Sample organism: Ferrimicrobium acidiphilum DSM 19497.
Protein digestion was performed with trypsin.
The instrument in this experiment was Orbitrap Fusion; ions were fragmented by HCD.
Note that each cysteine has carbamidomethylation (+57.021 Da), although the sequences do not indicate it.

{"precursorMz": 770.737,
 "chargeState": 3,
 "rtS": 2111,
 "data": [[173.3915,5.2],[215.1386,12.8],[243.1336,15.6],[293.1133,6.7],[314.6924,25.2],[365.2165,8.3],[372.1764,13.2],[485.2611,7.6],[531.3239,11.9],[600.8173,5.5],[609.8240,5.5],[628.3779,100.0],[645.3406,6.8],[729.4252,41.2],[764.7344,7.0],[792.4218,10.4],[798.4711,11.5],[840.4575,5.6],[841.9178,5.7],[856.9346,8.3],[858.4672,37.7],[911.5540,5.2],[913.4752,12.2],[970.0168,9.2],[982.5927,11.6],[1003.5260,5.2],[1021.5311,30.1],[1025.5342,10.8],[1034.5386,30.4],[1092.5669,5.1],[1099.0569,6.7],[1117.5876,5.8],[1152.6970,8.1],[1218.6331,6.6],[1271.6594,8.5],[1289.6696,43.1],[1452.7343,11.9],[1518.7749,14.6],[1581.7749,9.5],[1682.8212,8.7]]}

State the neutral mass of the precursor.
It comes to 2309.189 Da, via (m/z − 1.00728) × 3.

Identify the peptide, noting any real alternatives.
1. LEEILGHPLDTAYETPGVLSR, 0.99

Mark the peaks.
a2 = 215.1386, b2 = 243.1336, int YE = 293.1133, y6 2+ = 314.6924, y7 2+ = 365.2165, b3 = 372.1764, b4 = 485.2611, y5 = 531.3239, b11-H2O 2+ = 600.8173, b11 2+ = 609.8240, y6 = 628.3779, b12 2+ = 645.3406, y7 = 729.4252, parent-H2O 3+ = 764.7344, b7 = 792.4218, y8-H2O = 840.4575, b15 2+ = 841.9178, y16 2+ = 856.9346, y8 = 858.4672, y17 2+ = 913.4752, y18 2+ = 970.0168, y9-H2O = 1003.5260, y9 = 1021.5311, y19-H2O 2+ = 1025.5342, y19 2+ = 1034.5386, y10 = 1092.5669, y20 2+ = 1099.0569, b10 = 1117.5876, b11 = 1218.6331, b12-H2O = 1271.6594, b12 = 1289.6696, b13 = 1452.7343, y14 = 1518.7749, b14 = 1581.7749, b15 = 1682.8212

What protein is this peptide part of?
DNA-directed RNA polymerase subunit beta (rpoB, A0A0D8FWV3), residues 290 to 310.

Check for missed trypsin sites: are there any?
No, none.